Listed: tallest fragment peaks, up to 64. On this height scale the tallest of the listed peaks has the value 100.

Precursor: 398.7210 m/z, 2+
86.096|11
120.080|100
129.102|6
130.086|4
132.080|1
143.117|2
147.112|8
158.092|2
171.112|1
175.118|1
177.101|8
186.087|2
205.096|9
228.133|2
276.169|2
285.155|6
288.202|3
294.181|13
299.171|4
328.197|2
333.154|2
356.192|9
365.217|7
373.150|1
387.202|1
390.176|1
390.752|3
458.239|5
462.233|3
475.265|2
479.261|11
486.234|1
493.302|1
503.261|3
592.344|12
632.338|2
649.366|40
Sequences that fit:
1. FGLNAFK [99%]
Molecular formula: C39H57N9O9; Calculated monoisotopic mass: 795.4279 Da; Backbone bonds with an ion: 6 of 6; Observed mass: 795.427 Da
Peak labels: [(120.080, "immonium F"), (649.366, "y6"), (294.181, "y2"), (592.344, "y5"), (86.096, "immonium L/I"), (479.261, "y4"), (356.192, "GLNA internal"), (205.096, "b2"), (177.101, "a2"), (147.112, "y1"), (365.217, "y3"), (285.155, "GLN internal"), (129.102, "y1-H2O"), (130.086, "y1-NH3"), (299.171, "LNA internal"), (503.261, "b5"), (462.233, "y4-NH3"), (333.154, "NAF internal"), (632.338, "y6-NH3"), (186.087, "NA internal"), (276.169, "y2-H2O"), (475.265, "a5"), (143.117, "GL-CO internal"), (228.133, "LN internal"), (158.092, "NA-CO internal"), (486.234, "b5-NH3"), (171.112, "GL internal")]

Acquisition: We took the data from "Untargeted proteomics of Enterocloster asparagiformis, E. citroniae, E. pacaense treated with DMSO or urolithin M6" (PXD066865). Experimental condition: material: cell lysate; treatment: vehicle (DMSO); time: 4 h. Digest: trypsin. Acquired on Orbitrap Fusion.